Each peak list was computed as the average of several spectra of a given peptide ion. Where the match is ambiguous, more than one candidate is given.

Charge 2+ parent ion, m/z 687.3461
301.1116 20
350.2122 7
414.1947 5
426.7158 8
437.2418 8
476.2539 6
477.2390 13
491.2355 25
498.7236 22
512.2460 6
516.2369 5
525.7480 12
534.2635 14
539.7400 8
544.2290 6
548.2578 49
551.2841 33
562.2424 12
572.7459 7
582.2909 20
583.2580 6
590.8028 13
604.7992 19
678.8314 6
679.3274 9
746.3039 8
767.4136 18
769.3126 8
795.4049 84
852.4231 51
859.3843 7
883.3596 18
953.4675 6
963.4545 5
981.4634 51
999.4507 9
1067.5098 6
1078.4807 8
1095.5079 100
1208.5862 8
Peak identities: 350.2122 (b3), 437.2418 (b4), 551.2841 (b6), 795.4049 (b8), 852.4231 (b9), 426.7158 (b9²⁺), 981.4634 (b10), 491.2355 (b10²⁺), 1095.5079 (b11), 548.2578 (b11²⁺), 1208.5862 (b12), 604.7992 (b12²⁺), 562.2424 (y5-NH3), 572.7459 (y11-NH3²⁺), 476.2539 (b5-H2O), 963.4545 (b10-H2O), 1078.4807 (b11-NH3), 539.7400 (b11-NH3²⁺), 767.4136 (a8), 953.4675 (a10), 1067.5098 (a11), 678.8314 (parent-NH3²⁺), 301.1116 (GEN internal), 414.1947 (GENI internal), 679.3274 (parent-NH3²⁺ M+1)
Sequences that fit:
#1 LVHSGGPFGENIF: 99%
Formula: C64H92N16O18 | Bond coverage: 8 of 12 | Order not shown by the fragments: L1-H3, P7-F8

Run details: The sample comes from Zea mays. The data were collected using CID fragmentation.